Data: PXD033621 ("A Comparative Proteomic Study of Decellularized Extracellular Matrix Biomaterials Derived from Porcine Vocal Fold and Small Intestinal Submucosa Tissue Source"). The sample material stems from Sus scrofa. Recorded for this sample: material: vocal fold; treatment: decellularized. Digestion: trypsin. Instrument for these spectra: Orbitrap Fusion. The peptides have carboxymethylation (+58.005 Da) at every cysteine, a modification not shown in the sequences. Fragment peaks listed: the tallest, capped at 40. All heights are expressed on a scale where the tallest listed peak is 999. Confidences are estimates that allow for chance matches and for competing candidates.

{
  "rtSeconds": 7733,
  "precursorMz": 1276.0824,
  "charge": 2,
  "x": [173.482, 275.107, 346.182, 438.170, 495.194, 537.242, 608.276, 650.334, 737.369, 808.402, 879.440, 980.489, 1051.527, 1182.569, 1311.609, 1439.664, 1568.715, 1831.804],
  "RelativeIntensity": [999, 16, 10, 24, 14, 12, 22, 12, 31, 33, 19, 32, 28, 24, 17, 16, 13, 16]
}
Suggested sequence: LCYVALDFEQEMATAASSSSLEK 0.99
PTMs: only the fixed ones | Chemical formula: C109H171N25O41S2 | Precursor mass error: -0.1 ppm | Explained intensity: 23% | Measured neutral mass: 2550.150 Da | Order not shown by the fragments: L1-C2, L6-F8, S18-K23
Fragment annotation: 275.107 b2, 438.170 b3, 495.194 internal CYVA, 537.242 b4, 608.276 b5, 650.334 y6, 737.369 y7, 808.402 y8, 879.440 y9, 980.489 y10, 1051.527 y11, 1182.569 y12, 1311.609 y13, 1439.664 y14, 1568.715 y15